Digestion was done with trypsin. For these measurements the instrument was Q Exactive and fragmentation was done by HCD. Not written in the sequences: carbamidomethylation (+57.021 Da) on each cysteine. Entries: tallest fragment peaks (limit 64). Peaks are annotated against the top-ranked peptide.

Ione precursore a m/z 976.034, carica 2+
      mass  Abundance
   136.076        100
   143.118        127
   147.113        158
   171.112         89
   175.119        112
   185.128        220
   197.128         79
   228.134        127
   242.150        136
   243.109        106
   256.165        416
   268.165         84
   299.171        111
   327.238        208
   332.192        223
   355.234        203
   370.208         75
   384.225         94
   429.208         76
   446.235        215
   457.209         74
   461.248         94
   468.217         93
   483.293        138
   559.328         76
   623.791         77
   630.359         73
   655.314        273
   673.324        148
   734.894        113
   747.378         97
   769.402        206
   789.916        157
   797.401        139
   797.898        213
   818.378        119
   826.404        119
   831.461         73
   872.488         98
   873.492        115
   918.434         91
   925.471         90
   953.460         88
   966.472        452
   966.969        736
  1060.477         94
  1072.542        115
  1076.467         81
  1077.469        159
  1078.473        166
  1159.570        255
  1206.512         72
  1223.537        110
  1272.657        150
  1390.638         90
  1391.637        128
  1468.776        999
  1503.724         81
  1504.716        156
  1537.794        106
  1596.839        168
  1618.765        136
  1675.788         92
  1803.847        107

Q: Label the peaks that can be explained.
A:
* 175.119 = y1
* 826.404 = y7
* 925.471 = y8
* 1072.542 = y9
* 1159.570 = y10
* 1272.657 = y11
* 1468.776 = y13
* 734.894 = y13^2+
* 1596.839 = y14
* 185.128 = b2
* 256.165 = b3
* 355.234 = b4
* 483.293 = b5
* 789.916 = y14-H2O^2+
* 327.238 = a4
* 242.150 = internal AAV
* 299.171 = internal AVQ
* 370.208 = internal AAVQ

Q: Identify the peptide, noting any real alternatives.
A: LAAVQPVLSFVNTTTSFR
Assignment confidence: high

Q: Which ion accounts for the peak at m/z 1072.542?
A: The signal at m/z 1072.542 corresponds to y9, namely the last 9 residues (FVNTTTSFR), charge 1+.

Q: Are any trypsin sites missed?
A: None present.

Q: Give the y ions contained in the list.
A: y1, y7, y8, y9, y10, y11, y13 and y14.

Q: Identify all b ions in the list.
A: b2, b3, b4 and b5.